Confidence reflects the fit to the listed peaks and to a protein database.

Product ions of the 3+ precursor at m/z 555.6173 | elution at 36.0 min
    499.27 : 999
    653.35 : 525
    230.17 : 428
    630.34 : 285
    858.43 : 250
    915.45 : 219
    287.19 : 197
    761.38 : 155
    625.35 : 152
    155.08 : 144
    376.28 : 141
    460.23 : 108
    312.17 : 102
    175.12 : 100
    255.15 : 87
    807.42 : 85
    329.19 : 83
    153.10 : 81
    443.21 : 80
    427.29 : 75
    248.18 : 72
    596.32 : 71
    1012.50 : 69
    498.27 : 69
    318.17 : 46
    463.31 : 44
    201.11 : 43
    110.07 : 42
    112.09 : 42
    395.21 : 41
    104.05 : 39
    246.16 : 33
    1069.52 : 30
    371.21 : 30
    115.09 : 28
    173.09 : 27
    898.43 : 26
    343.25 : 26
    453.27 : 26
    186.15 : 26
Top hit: [TMT6plex]-GPDPGPGPMGLMGPR (confidence 99%)
Mods: a TMT 6/10/11-plex tag on the N-terminus
Precursor mass error: -4.6 ppm
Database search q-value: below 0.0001
Order not fixed by the main ion series: P2-D3, G10-L11, G13-P14
Ion assignments: 175.12 -> y1; 329.19 -> y3; 460.23 -> y4; 630.34 -> y6; 761.38 -> y7; 858.43 -> y8; 915.45 -> y9; 1012.50 -> y10; 1069.52 -> y11; 287.19 -> b1; 499.27 -> b3; 596.32 -> b4; 653.35 -> b5; 807.42 -> b7; 255.15 -> y2-NH3; 312.17 -> y3-NH3; 443.21 -> y4-NH3; 898.43 -> y9-NH3; 625.35 -> a5; 155.08 -> internal PG; 104.05 -> imm. M; 112.09 -> imm. R-NH3; 230.17 -> tag ion

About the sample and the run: Sample species: Danio rerio. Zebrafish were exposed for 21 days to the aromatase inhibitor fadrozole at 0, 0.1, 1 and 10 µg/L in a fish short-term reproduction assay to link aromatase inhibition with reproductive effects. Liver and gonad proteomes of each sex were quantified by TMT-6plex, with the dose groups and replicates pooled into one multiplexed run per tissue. Experimental condition: material: testis; time: 21 days exposure. The digestion used trypsin. The measurements were made on Q Exactive.